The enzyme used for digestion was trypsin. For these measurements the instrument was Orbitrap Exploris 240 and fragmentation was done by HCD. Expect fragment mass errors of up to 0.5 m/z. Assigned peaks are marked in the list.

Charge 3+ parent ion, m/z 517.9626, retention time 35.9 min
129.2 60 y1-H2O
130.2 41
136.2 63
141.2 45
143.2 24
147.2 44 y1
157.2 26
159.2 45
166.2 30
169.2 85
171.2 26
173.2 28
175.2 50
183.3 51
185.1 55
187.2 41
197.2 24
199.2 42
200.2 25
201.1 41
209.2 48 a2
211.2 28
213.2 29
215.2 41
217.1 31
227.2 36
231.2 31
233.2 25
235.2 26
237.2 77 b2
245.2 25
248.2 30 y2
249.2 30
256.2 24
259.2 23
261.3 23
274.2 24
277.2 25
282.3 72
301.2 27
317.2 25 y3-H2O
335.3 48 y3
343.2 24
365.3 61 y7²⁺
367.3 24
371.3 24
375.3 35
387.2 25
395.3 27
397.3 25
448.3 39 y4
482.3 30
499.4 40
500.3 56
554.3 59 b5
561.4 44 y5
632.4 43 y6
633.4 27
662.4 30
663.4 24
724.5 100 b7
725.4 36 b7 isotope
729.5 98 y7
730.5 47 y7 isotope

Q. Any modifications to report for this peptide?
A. No modifications to list.

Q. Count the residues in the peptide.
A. A total of 15 residues.

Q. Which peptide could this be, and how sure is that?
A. HVTTDLGVPAILSTK
Confidence: secure, 99%

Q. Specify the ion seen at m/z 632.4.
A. Ion: y6. m/z: 632.4. Corresponds to the last 6 residues (AILSTK), charge 1+.

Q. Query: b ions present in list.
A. b2, b5 and b7.